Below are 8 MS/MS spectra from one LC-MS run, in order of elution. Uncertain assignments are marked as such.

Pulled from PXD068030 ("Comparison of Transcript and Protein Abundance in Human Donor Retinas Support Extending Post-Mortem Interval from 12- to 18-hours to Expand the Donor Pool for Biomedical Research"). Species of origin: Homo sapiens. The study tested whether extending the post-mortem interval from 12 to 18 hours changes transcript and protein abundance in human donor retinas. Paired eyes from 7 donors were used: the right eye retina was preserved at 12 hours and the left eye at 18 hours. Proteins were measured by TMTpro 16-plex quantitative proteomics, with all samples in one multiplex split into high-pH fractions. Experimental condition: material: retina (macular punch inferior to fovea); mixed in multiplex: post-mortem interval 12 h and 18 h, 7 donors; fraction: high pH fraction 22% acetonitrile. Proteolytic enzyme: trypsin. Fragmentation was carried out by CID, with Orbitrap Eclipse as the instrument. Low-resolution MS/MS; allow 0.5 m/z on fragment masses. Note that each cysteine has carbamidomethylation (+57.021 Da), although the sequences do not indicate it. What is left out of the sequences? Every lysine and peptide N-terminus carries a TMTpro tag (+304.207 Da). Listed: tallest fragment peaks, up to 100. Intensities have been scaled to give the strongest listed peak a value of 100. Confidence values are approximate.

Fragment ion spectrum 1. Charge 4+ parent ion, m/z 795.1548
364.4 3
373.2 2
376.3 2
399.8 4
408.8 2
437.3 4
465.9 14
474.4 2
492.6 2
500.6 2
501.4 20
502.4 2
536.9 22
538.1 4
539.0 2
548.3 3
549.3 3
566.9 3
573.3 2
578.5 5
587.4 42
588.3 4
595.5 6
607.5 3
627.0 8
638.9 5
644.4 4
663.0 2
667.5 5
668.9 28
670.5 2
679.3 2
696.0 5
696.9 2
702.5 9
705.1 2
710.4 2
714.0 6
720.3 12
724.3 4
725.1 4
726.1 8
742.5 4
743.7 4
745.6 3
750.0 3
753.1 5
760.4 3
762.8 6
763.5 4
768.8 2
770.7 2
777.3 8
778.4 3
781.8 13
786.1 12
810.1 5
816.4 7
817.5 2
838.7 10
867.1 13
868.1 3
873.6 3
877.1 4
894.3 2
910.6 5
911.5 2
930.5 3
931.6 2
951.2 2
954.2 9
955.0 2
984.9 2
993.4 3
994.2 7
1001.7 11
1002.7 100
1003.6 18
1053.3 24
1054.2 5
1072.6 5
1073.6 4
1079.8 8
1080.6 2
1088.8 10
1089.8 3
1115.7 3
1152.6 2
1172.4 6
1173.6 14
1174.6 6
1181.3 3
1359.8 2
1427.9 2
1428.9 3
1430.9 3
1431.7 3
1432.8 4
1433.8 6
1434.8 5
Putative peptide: AGPNTAGGAATPSSGGGGGGGGSGGGAGGERPK selected as M+1
Assignment confidence: confident, 99%
Formula: C116[13C]14H212N40[15N]4O48; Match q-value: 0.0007; Measured neutral mass: 3176.590 Da (M+1 peak)
Fragment ions:
mz,ion
376.3,b_1
465.9,b_8²⁺
536.9,b_10²⁺
548.3,y_2
587.4,b_11²⁺
644.4,b_4
668.9,y_22³⁺
702.5,y_23³⁺
781.8,y_16²⁺ or y_27-H2O³⁺
810.1,y_17²⁺
838.7,y_18²⁺
867.1,y_19²⁺
910.6,y_20²⁺
954.2,y_21²⁺
1001.7,b_9 or y_7-NH3
1002.7,y_22²⁺
1053.3,y_23²⁺
1072.6,b_10
1073.6,b_10 isotope
1079.8,y_24-H2O²⁺ or b_26²⁺
1088.8,y_24²⁺
1173.6,b_11
1174.6,b_11 isotope
1181.3,y_27²⁺

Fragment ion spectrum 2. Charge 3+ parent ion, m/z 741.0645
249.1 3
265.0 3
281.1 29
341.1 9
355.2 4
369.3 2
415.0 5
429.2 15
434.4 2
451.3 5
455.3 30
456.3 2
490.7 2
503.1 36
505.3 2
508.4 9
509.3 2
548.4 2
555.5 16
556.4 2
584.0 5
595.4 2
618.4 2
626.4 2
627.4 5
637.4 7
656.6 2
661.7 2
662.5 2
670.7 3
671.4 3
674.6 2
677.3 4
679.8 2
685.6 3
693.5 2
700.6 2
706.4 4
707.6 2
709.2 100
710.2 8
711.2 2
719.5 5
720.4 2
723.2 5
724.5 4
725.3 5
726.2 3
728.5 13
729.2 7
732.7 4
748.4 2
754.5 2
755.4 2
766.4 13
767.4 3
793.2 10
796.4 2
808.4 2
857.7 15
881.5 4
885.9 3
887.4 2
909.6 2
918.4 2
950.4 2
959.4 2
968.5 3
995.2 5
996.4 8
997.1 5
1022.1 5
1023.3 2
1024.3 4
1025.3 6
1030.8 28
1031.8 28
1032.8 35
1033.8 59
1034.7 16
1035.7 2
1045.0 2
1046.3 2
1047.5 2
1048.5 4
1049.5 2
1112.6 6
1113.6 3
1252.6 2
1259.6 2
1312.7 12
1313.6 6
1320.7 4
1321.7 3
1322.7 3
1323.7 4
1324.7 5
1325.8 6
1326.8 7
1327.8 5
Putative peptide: KGN(deam)AEGSSDEEGK
Assignment confidence: confident, 98%
Formula: C74[13C]21H156N18[15N]6O35; Precursor error: +1.1 ppm; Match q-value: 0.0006; Measured neutral mass: 2220.172 Da
Fragment ions:
mz,ion
369.3,b_1²⁺
451.3,y_1
455.3,b_3²⁺
508.4,y_2
509.3,y_2 isotope
555.5,b_5²⁺
584.0,b_6²⁺
627.4,b_7²⁺
637.4,y_3
728.5,b_9²⁺
766.4,y_4
767.4,y_4 isotope
793.2,b_10²⁺
857.7,b_11²⁺
881.5,y_5
885.9,b_12²⁺
909.6,b_3
968.5,y_6
1112.6,y_8
1113.6,y_8 isotope
1312.7,y_10
1313.6,y_10 isotope

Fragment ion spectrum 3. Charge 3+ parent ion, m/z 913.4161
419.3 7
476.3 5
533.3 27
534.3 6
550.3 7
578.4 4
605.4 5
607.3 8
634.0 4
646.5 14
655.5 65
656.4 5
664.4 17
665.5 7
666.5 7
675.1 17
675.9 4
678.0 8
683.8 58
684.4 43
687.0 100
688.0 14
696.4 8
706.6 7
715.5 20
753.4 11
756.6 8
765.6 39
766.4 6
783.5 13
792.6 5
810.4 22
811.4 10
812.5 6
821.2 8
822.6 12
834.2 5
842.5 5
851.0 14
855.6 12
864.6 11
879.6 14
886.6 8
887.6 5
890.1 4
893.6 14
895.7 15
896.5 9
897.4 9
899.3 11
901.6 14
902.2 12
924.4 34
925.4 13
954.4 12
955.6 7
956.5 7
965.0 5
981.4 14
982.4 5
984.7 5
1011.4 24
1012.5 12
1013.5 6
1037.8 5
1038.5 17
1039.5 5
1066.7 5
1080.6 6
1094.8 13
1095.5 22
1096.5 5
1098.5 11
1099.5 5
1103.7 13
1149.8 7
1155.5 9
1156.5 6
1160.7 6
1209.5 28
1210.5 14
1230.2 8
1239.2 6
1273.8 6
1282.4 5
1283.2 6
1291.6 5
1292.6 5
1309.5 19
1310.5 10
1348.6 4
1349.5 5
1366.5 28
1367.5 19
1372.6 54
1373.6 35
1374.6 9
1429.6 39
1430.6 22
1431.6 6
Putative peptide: NMGGPYGGGNYGPGGSGGSGGYGGR(cit)SR
Assignment confidence: probable, 85%
Formula: C107[13C]7H169N35[15N]2O40S; Precursor error: +1.5 ppm; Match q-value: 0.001; Measured neutral mass: 2737.226 Da
Fragment ions:
mz,ion
476.3,y_4
533.3,y_5
534.3,y_5 isotope
550.3,b_2
578.4,y_13²⁺
607.3,b_3
655.5,y_15²⁺
664.4,b_4
665.5,b_4 isotope
683.8,y_16²⁺
696.4,y_6
715.5,b_12²⁺
753.4,y_7
765.6,y_17²⁺
783.5,b_14-H2O²⁺
810.4,y_8
811.4,y_8 isotope
821.2,b_15²⁺
822.6,y_18²⁺
851.0,y_19²⁺
855.6,b_16-H2O²⁺
864.6,b_16²⁺
879.6,y_20²⁺
897.4,y_9
924.4,b_6
925.4,b_6 isotope
954.4,y_10
955.6,y_10 isotope
965.0,b_19²⁺
981.4,b_7
982.4,b_7 isotope
1011.4,y_11
1012.5,y_11 isotope
1037.8,y_23²⁺
1038.5,b_8
1039.5,b_8 isotope
1094.8,b_22-H2O²⁺ or y_25²⁺
1095.5,b_9
1096.5,b_9 isotope
1098.5,y_12
1099.5,y_12 isotope
1103.7,b_22²⁺
1155.5,y_13
1156.5,y_13 isotope
1209.5,b_10
1210.5,b_10 isotope
1291.6,y_15-H2O
1309.5,y_15
1310.5,y_15 isotope
1348.6,y_16-H2O
1349.5,y_16-NH3
1366.5,y_16
1367.5,y_16 isotope
1372.6,b_11
1373.6,b_11 isotope
1429.6,b_12
1430.6,b_12 isotope

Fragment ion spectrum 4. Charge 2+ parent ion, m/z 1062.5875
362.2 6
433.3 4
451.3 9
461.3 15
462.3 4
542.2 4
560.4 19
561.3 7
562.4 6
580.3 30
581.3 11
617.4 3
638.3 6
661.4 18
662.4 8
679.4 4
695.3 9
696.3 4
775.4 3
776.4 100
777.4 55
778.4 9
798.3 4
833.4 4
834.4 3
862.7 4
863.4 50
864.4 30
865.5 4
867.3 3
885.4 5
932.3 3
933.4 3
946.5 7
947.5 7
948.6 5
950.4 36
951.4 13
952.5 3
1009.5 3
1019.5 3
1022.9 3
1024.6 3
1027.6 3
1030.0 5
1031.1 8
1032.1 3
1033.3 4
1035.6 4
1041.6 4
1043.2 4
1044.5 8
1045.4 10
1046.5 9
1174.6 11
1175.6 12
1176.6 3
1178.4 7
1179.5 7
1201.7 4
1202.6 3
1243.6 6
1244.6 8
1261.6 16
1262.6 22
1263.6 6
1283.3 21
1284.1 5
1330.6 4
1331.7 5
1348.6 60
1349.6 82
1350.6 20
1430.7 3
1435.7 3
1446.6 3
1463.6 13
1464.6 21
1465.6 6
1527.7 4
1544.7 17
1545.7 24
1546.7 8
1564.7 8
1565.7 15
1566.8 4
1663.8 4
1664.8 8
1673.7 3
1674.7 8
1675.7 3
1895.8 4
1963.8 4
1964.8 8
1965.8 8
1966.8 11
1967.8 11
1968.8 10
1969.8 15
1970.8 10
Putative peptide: GVVTN(deam)GLDLSPADEK
Assignment confidence: confident, 99%
Formula: C80[13C]14H156N18[15N]4O32; Precursor error: -0.1 ppm; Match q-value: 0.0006; Measured neutral mass: 2123.160 Da
Fragment ions:
mz,ion
362.2,b_1
451.3,y_1
461.3,b_2
462.3,b_2 isotope
560.4,b_3
561.3,b_3 isotope
580.3,y_2
581.3,y_2 isotope
661.4,b_4
662.4,b_4 isotope
695.3,y_3
696.3,y_3 isotope
776.4,b_5
777.4,b_5 isotope
833.4,b_6
863.4,y_5
864.4,y_5 isotope
946.5,b_7
950.4,y_6
951.4,y_6 isotope
1044.5,b_8-NH3
1045.4,y_7-H2O
1174.6,b_9
1243.6,b_10-H2O
1244.6,b_10-NH3
1261.6,b_10
1331.7,y_10-NH3
1348.6,y_10
1446.6,y_11-NH3
1463.6,y_11
1527.7,b_13-NH3
1544.7,b_13
1564.7,y_12
1663.8,y_13
1673.7,b_14

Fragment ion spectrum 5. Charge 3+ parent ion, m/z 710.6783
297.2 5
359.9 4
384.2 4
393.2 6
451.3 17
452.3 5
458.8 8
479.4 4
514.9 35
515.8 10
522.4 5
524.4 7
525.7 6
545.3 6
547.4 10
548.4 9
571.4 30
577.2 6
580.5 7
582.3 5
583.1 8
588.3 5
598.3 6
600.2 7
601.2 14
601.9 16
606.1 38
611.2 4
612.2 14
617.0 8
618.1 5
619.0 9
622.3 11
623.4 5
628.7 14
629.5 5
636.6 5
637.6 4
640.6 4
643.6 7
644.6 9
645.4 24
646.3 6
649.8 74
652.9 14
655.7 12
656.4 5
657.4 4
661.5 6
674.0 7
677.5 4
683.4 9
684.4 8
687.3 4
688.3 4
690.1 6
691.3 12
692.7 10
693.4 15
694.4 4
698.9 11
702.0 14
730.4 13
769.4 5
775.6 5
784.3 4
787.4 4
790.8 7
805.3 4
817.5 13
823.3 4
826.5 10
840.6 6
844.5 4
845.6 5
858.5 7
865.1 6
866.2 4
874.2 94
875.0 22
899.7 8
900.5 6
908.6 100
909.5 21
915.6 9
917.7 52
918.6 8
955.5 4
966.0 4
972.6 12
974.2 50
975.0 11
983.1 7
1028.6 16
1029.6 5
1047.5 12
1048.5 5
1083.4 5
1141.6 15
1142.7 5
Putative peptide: MADPQSIQESQNLSMF
Assignment confidence: probable, 90%
Formula: C84[13C]7H145N21[15N]2O31S2; Precursor error: +1.7 ppm; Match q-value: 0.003; Measured neutral mass: 2129.013 Da; Specificity: one end was not made by the enzyme
Fragment ions:
mz,ion
297.2,y_2
384.2,y_3
611.2,y_5
622.3,b_3
623.4,b_3 isotope
652.9,b_9²⁺
817.5,b_12²⁺
826.5,y_7
874.2,b_13²⁺
908.6,b_14-H2O²⁺
917.7,b_14²⁺
955.5,y_8
974.2,b_15-H2O²⁺
1047.5,b_7
1048.5,b_7 isotope
1083.4,y_9

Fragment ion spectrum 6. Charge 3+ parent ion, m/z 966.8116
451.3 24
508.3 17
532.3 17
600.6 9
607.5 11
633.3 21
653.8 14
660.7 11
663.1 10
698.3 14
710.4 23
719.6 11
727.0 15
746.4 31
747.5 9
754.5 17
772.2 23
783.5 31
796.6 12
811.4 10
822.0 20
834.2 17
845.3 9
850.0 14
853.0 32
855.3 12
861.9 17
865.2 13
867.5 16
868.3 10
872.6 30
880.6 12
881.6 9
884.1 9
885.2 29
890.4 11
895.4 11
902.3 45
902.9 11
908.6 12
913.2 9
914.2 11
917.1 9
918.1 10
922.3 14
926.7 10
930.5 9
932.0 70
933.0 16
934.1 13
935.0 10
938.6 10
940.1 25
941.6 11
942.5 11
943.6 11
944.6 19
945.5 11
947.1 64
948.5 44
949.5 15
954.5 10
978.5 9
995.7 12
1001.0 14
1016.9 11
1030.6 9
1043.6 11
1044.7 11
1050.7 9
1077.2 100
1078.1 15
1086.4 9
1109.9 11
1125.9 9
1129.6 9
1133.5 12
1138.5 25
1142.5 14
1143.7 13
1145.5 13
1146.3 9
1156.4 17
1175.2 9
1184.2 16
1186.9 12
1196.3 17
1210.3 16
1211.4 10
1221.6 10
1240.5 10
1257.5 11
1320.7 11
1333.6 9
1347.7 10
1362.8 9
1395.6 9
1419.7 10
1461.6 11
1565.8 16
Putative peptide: LNEDMACSVAGITSDANVLTN(deam)ELR
Assignment confidence: likely, 80%
Measured neutral mass: 2897.413 Da
Fragment ions:
mz,ion
532.3,b_2 or y_4
633.3,y_5
746.4,y_6
747.5,y_6 isotope
783.5,b_12²⁺
890.4,b_5-NH3
978.5,b_6
1030.6,y_9
1077.2,b_18²⁺
1133.5,b_19²⁺
1138.5,b_7
1145.5,y_10
1146.3,y_10 isotope
1184.2,y_22²⁺ or b_20²⁺
1333.6,y_12
1362.8,b_23²⁺
1395.6,b_10
1565.8,b_12

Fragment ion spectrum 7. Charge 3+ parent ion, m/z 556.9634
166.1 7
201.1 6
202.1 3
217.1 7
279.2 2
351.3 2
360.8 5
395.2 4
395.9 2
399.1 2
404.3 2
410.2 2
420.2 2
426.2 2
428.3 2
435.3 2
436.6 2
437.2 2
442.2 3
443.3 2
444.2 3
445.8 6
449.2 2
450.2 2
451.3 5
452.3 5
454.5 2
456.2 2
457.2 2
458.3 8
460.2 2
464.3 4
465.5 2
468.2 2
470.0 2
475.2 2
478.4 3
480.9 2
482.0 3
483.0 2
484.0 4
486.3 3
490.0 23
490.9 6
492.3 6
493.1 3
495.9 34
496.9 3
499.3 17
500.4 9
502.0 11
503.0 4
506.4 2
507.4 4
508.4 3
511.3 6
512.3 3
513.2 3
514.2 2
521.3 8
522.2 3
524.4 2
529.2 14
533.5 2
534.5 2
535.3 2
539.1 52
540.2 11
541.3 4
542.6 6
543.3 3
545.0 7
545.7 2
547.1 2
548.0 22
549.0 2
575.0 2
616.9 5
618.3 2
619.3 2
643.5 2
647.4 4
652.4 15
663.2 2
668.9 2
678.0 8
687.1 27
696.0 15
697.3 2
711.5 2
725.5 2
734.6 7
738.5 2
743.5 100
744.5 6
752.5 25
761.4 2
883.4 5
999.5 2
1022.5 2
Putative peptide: GQETSTNPIASIF
Assignment confidence: confident, 99%
Formula: C67[13C]7H118N16[15N]2O25; Precursor error: -0.4 ppm; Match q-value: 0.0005; Measured neutral mass: 1667.868 Da; Specificity: one end was not made by the enzyme
Fragment ions:
mz,ion
166.1,y_1
490.0,b_2
490.9,b_2 isotope
647.4,y_6
652.4,b_10²⁺
687.1,b_11-H2O²⁺
696.0,b_11²⁺
743.5,b_12-H2O²⁺
752.5,b_12²⁺
761.4,y_7

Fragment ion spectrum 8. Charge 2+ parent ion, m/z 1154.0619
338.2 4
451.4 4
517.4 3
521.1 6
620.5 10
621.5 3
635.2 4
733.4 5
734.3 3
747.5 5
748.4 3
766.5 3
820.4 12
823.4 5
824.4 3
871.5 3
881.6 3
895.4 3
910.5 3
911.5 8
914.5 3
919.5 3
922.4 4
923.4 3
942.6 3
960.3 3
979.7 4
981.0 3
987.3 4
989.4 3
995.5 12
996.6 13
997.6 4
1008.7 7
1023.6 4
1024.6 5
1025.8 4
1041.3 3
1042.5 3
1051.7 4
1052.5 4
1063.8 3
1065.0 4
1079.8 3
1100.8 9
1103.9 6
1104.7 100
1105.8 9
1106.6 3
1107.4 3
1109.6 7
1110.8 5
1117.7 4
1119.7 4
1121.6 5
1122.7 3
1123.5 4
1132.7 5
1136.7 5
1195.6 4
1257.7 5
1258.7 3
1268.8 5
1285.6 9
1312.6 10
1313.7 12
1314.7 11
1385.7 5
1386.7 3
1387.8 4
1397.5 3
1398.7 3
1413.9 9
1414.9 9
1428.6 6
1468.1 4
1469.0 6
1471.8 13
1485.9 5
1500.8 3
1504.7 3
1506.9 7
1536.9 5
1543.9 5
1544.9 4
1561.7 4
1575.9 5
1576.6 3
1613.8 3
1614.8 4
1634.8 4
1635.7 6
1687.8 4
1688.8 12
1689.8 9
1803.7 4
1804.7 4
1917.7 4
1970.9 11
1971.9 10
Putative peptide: SLDLFN(deam)CEITNLEDYR
Assignment confidence: possible, 40%
Measured neutral mass: 2306.109 Da
Fragment ions:
mz,ion
338.2,y_2
620.5,b_3
621.5,b_3 isotope
733.4,b_4
910.5,y_7
995.5,b_6
1023.6,y_8
1312.6,y_10
1687.8,y_13